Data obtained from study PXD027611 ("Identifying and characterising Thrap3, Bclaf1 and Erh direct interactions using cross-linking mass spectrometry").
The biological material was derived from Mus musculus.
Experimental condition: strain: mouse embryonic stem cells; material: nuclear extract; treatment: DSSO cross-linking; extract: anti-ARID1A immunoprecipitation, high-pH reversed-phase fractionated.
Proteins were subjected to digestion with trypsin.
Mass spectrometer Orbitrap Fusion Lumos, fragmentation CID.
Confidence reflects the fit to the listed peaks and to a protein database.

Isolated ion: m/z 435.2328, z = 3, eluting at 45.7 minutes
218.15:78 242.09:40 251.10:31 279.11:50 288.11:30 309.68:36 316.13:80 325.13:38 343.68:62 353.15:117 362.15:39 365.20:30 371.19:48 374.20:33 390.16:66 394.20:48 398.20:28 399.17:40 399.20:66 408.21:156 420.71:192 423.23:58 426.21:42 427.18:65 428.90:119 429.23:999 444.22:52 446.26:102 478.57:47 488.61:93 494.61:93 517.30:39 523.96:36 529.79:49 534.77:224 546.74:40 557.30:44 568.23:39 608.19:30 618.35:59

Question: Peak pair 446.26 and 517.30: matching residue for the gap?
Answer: The residue matching the gap of 71.04 is alanine (A), residue mass 71.04.

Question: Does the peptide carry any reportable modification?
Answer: Yes. To report: deamidation on N10.

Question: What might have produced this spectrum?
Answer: RDTALETALN(deam)AK
Confidence in the match: 95%

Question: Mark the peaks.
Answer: 218.15 = y2 | 446.26 = y4 | 517.30 = y5 | 618.35 = y6 | 309.68 = y6++ | 374.20 = y7++ | 444.22 = b4 | 557.30 = b5 | 343.68 = b6++ | 394.20 = b7++ | 426.21 = b4-H2O | 420.71 = b8-H2O++ | 534.77 = b10-H2O++ | 429.23 = p-H2O+++ | 371.19 = int ALN(deam)A

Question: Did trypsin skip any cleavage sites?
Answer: Yes, 1: after R1.

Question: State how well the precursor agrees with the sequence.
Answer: Since the calculated m/z is 435.2333, the error works out to -1.1 ppm.

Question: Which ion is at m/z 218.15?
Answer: m/z 218.15 is due to y2, that is, the last 2 residues (AK), charge 1+.

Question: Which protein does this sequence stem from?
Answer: SWI/SNF-related matrix-associated actin-dependent regulator of chromatin subfamily A member 4 (Smarca4, Q3TKT4), residues 426 to 437.